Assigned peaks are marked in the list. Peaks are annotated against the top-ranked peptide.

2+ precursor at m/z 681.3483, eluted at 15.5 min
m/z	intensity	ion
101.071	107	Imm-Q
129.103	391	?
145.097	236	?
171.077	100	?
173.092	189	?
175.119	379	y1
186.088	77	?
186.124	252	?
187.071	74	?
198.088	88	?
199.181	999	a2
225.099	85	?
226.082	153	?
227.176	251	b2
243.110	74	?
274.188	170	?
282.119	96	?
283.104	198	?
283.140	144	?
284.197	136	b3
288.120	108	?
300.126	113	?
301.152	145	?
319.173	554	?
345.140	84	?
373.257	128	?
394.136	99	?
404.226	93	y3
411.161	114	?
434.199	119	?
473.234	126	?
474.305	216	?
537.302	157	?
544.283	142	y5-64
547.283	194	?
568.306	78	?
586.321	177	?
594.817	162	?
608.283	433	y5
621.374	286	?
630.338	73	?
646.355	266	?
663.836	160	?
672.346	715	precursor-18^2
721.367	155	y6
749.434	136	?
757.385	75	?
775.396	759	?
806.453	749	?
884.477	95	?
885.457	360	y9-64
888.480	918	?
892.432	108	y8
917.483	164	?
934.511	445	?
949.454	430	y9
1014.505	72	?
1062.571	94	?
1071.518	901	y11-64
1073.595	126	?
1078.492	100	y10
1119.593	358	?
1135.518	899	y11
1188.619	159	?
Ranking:
1. IIGEGGNLGM[Oxidation]TQR (confidence 0.95)
PTMs: oxidation on M10
Elemental formula: C55H96N18O20S
Calculated monoisotopic mass: 1360.6769 Da
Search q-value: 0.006
Protein: Uncharacterized protein (VC_1492, Q9KRZ1)
Species: Vibrio cholerae
Measured neutral mass: 1360.682 Da
Stretches of unproven order: G6-N7, G9-M10, T11-Q12
Further peaks fit a co-eluting peptide: TADGKIEVLDGSR (2+, m/z 680.86): b2 (173.092) | b3 (288.120) | y3 (319.173) | b4 (345.140) | y4 (434.199) | b5 (473.234) | y5 (547.283) | b6 (586.321) | y6 (646.355) | y7 (775.396) | y8 (888.480) | y10 (1073.595) | y11 (1188.619)

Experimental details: The sample analysed here came from Vibrio cholerae O1 biovar El Tor str. N16961. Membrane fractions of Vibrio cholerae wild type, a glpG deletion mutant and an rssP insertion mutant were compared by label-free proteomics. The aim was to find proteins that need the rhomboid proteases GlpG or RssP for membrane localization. Cells lysed by French Press, membranes pelleted by ultracentrifugation, SDS-PAGE gel cut into 10 bands, in-gel trypsin digestion, nanoLC-MS/MS on Orbitrap Fusion Lumos, data-dependent acquisition. The sample: strain: N16961; material: membrane fraction; fraction: gel band 10. Enzyme: trypsin. Mass spectrometer used: Orbitrap Fusion Lumos.